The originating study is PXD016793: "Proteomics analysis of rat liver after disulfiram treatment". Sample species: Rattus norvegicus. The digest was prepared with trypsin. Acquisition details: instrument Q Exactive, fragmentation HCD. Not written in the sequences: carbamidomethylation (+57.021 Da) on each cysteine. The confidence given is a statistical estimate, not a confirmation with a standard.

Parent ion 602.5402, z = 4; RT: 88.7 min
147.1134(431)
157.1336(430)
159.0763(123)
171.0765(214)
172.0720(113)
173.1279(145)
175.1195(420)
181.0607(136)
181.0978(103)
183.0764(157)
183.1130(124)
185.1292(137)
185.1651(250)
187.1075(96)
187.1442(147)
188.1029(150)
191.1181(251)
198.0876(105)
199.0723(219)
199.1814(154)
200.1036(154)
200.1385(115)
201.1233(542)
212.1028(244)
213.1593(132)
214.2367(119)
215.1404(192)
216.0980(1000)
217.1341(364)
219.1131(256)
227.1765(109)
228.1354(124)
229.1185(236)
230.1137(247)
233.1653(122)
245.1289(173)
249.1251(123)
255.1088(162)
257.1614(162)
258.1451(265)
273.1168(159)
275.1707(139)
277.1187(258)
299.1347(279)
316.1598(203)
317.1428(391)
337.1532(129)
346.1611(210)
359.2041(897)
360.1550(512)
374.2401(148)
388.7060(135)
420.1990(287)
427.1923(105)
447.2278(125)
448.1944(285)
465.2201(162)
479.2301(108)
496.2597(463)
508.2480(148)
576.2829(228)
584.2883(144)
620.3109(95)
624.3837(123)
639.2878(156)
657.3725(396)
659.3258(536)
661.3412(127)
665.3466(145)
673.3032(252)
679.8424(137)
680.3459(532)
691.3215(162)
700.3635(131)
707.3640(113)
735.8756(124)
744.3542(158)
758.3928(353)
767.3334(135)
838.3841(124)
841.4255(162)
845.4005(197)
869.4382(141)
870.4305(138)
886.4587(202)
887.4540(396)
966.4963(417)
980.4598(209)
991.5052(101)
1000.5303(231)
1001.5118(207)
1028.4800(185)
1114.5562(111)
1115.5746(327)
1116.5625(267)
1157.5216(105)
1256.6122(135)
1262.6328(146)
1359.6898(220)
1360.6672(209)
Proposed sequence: HGD(-h2o)GVKDIAFEVEDCEHIVQK
ID confidence: 20%
Other contenders: HGDGVKD(-h2o)IAFEVEDCEHIVQK 15%; something else 65%
Localization is not certain.
Observed mass: 2406.132 Da
Identified fragments (best match): [(147.11, "y(1)"), (257.16, "y(2)-H2O"), (258.15, "y(2)-NH3"), (275.17, "y(2)"), (337.15, "b(7)-H2O++"), (346.16, "b(7)++"), (374.24, "y(3)"), (420.20, "a(5)"), (448.19, "b(5)"), (576.28, "b(6)"), (624.38, "y(5)"), (673.30, "b(7)-H2O"), (691.32, "b(7)"), (980.46, "y(16)++"), (1028.48, "y(8)"), (1157.52, "y(9)"), (1256.61, "y(10)")]